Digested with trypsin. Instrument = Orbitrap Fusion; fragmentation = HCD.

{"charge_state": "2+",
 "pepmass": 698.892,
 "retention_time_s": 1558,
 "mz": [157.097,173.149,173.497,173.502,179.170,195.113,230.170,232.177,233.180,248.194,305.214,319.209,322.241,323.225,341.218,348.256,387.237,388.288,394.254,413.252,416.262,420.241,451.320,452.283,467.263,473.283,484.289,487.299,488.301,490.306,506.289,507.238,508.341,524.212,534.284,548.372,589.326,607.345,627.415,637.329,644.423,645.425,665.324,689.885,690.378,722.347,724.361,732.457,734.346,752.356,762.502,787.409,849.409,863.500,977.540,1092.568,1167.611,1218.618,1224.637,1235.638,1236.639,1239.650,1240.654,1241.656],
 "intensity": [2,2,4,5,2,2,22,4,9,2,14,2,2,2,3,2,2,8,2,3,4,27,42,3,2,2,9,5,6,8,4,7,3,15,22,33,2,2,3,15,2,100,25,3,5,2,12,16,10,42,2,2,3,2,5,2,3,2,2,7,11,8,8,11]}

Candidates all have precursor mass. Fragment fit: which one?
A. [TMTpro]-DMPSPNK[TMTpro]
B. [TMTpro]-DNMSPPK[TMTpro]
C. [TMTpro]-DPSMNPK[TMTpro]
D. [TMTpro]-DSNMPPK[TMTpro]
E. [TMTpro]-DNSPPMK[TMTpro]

Answer: B

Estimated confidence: almost certain
Assigned peaks: 645.43 = y3; 752.36 = b4; 451.32 = y1; 548.37 = y2; 420.24 = b1; 665.32 = b3; 534.28 = b2; 732.46 = y4; 637.33 = a3; 305.21 = intact tag; 724.36 = a4; 734.35 = b4-H2O; 977.54 = y6; 690.38 = prec-NH3++; 506.29 = a2; 627.42 = y3-H2O; 849.41 = b5; 689.89 = prec-H2O++; 863.50 = y5; 195.11 = internal PP